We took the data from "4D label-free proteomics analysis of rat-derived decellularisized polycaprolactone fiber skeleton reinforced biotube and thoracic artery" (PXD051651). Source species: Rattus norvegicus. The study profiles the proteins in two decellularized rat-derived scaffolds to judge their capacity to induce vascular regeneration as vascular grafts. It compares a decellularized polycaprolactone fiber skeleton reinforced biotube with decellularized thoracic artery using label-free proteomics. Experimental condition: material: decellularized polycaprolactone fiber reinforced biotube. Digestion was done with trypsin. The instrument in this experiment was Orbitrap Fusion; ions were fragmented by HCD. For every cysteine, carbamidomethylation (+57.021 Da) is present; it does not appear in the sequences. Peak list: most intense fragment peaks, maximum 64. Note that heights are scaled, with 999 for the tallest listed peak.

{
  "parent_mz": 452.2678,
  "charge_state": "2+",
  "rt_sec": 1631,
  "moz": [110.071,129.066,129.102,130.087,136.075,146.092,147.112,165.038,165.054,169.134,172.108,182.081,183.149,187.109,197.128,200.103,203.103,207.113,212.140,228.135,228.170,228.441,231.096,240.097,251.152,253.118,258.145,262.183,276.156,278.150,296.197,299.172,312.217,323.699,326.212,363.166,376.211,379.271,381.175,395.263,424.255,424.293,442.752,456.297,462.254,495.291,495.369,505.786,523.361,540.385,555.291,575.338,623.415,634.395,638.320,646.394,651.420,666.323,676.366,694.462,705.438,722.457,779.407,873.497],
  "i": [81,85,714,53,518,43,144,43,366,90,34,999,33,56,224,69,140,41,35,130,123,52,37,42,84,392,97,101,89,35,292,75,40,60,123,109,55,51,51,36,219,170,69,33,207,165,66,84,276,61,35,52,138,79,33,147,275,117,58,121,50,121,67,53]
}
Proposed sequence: KVPVVQAY
How sure: confident
Mods: none | Formula: C43H70N10O11 | Theoretical neutral mass: 902.5226 Da | Precursor mass error: -1.7 ppm | Protein: 5'-nucleotidase (Nt5e, P21588) | Species: Rattus norvegicus | Precursor neutral mass: 902.521 Da
Peak assignments: y1+ (182.081); y2+ (253.118); y3+ (381.175); y6+ (676.366); b2+ (228.170); b4+ (424.293); b5+ (523.361); b5++ (262.183); b6+ (651.420); b6++ (326.212); b7+ (722.457); y3-H2O+ (363.166); b6-NH3+ (634.395); b7-NH3+ (705.438); a5+ (495.369); a7+ (694.462); internal VPV (296.197); internal VQA (299.172); internal VPVV (395.263); internal PVVQ (424.255); internal PVVQA (495.291); Imm-Y (136.075)